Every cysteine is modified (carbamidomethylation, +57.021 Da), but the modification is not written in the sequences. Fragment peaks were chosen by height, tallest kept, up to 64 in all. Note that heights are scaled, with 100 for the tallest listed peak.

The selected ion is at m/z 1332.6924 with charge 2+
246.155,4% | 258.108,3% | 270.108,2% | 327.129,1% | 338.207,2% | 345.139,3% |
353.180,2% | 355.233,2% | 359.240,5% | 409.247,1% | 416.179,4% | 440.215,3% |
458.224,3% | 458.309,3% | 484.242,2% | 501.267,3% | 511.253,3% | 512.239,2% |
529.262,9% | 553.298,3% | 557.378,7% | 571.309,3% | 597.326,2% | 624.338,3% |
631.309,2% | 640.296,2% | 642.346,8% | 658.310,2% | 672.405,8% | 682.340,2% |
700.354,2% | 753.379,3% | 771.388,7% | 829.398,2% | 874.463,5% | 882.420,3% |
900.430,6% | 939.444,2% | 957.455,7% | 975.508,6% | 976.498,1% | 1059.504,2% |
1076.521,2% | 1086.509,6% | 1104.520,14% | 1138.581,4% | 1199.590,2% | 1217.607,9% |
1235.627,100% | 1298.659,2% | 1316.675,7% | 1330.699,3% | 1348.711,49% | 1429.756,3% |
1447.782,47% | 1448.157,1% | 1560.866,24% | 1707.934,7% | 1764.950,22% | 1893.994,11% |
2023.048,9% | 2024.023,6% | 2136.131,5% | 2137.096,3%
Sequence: ASEQLLEEGFIVLPYTSDDVVLAR
Estimated probability: 0.99
PTMs: none; Chemical formula: C120H190N28O40; Precursor error: +0.3 ppm; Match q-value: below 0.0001; Species: Bacillus subtilis; Measured neutral mass: 2663.370 Da
Explained peaks:
  246.155 y2
  258.108 int(EQ)
  270.108 b3-18
  327.129 int(SEQ-18)
  345.139 int(SEQ)
  355.233 int(QLL)
  359.240 y3
  416.179 b4
  458.224 int(SEQL)
  458.309 y4
  501.267 a5
  511.253 b5-18
  512.239 b5-17
  529.262 b5
  557.378 y5
  624.338 b6-18
  642.346 b6
  672.405 y6
  753.379 b7-18
  771.388 b7
  874.463 y8
  882.420 b8-18
  900.430 b8
  939.444 b9-18
  957.455 b9
  975.508 y9
  1076.521 a10
  1086.509 b10-18
  1104.520 b10
  1138.581 y10
  1199.590 b11-18
  1217.607 b11
  1235.627 y11
  1298.659 b12-18
  1316.675 b12
  1330.699 y12-18
  1348.711 y12
  1429.756 b13
  1447.782 y13
  1560.866 y14
  1707.934 y15
  1764.950 y16
  1893.994 y17
  2023.048 y18
  2136.131 y19

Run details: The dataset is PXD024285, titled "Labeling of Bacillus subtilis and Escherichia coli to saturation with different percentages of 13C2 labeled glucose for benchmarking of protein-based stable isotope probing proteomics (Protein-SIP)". The study's record names Escherichia coli and Bacillus subtilis subsp. subtilis 6051-HGW. Benchmark for protein-based stable isotope probing: Escherichia coli and Bacillus subtilis pure cultures were grown to saturation labeling with glucose in which 0 to 10% was replaced by single-carbon labeled 13C2 glucose (eight levels, triplicate cultures). Proteomes were measured to test algorithms estimating 13C content of peptides. Experimental condition: strain: ATCC 6051; material: cells; medium: Bacillus minimal medium with glucose; treatment: glucose-2-13C labeling; dose: 0% 13C2 glucose (natural abundance). Proteins were digested with trypsin. The instrument was Q Exactive Plus, and the fragmentation method was HCD.